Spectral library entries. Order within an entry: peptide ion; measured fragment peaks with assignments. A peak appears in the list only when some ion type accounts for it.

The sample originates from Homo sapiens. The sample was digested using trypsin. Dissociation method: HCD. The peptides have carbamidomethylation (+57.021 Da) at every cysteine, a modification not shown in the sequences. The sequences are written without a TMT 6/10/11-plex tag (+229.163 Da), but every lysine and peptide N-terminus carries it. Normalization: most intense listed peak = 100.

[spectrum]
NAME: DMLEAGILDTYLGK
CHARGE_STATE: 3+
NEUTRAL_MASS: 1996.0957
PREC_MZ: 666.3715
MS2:
102.055 [8%] Imm-E
136.076 [36%] Imm-Y
229.118 [6%] LD internal
230.170 [22%] tag ion
312.155 [5%] LDT-H2O internal
330.167 [4%] LDT internal
345.197 [5%] b1
376.276 [32%] y1
433.297 [75%] y2
476.239 [6%] b2
546.382 [54%] y3
589.322 [13%] b3
709.443 [7%] y4
718.366 [29%] b4
789.402 [22%] b5
810.490 [7%] y5
846.424 [100%] b6
959.509 [29%] b7
1187.620 [5%] b9
Assignment confidence: 99%

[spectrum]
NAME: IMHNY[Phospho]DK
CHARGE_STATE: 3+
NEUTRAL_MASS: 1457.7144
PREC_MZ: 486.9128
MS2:
110.072 [100%] Imm-H
216.042 [20%] Imm-Y(ph)
230.170 [64%] tag ion
269.106 [5%] MH internal
306.180 [26%] b3 2+
315.259 [15%] a1
343.253 [56%] b1
358.079 [7%] NY[Phospho] internal
363.202 [16%] b4 2+
376.275 [53%] y1
446.299 [8%] a2
474.294 [97%] b2
481.236 [13%] precursor-NH3 3+
484.716 [11%] b5 2+
491.302 [29%] y2
493.221 [9%] y5 2+
583.358 [22%] a3
611.352 [19%] b3
734.331 [18%] y3
848.374 [16%] y4
Assignment confidence: 99%

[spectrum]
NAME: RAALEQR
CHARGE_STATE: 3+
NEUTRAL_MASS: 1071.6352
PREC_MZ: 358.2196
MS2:
101.072 [18%] Imm-Q
102.056 [35%] Imm-E
112.087 [38%] Imm-R-NH3
157.109 [4%] y1-H2O
158.093 [27%] y1-NH3
175.119 [100%] y1
193.640 [27%] b1 2+
229.158 [5%] b2 2+
230.170 [30%] tag ion
264.677 [15%] b3 2+
285.167 [4%] y2-H2O
286.151 [19%] y2-NH3
303.178 [75%] y2
321.219 [29%] b4 2+
385.740 [35%] b5 2+
414.210 [14%] y3-H2O
415.194 [5%] y3-NH3
432.220 [46%] y3
440.282 [43%] b2-NH3
440.764 [15%] b6-H2O 2+
449.769 [10%] b6 2+
511.320 [52%] b3-NH3
528.346 [4%] b3
545.305 [24%] y4
616.341 [13%] y5
624.403 [11%] b4-NH3
687.379 [19%] y6
770.473 [4%] b5
Assignment confidence: 99%

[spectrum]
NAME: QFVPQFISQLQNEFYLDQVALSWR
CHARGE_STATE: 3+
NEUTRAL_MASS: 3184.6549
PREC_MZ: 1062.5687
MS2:
101.072 [9%] Imm-Q
102.056 [6%] Imm-E
120.081 [45%] Imm-F
136.076 [14%] Imm-Y
158.093 [2%] y1-NH3
159.092 [10%] Imm-W
171.113 [2%] VA internal
175.119 [30%] y1
185.129 [2%] AL internal
197.129 [7%] VP internal
201.124 [2%] IS internal
216.098 [12%] SQ internal
226.083 [2%] NE-H2O internal
226.119 [17%] PQ internal
228.134 [2%] QV internal
229.119 [2%] LD internal
230.171 [26%] tag ion
242.150 [6%] QL internal
243.109 [3%] QN internal
244.093 [8%] NE internal
246.124 [2%] SW-CO internal
274.119 [3%] SW internal
299.172 [2%] QVA internal
329.182 [3%] ISQ internal
330.234 [3%] a1
343.161 [2%] DQV internal
344.172 [3%] y2-NH3
356.193 [2%] LQN internal
357.176 [2%] LDQ internal
358.229 [12%] b1
361.198 [8%] y2
373.187 [9%] PQF internal
391.161 [6%] NEF internal
448.231 [22%] y3
477.303 [3%] a2
505.298 [36%] b2
519.221 [2%] QNEF internal
561.315 [9%] y4
573.304 [3%] PQFIS internal
576.371 [8%] a3
604.366 [100%] b3
632.351 [13%] y5
731.420 [6%] y6
829.478 [34%] b5
842.452 [2%] y7-NH3
859.479 [26%] y7
948.551 [6%] a6
974.505 [13%] y8
976.547 [24%] b6
1087.589 [8%] y9
1089.634 [13%] b7
1176.665 [2%] b8
1250.652 [15%] y10
1286.707 [3%] b9-H2O
1304.714 [6%] b9
1397.722 [13%] y11
1526.759 [3%] y12
1640.799 [9%] y13
1751.837 [2%] y14-NH3
1768.859 [3%] y14
1881.948 [3%] y15
Assignment confidence: 90%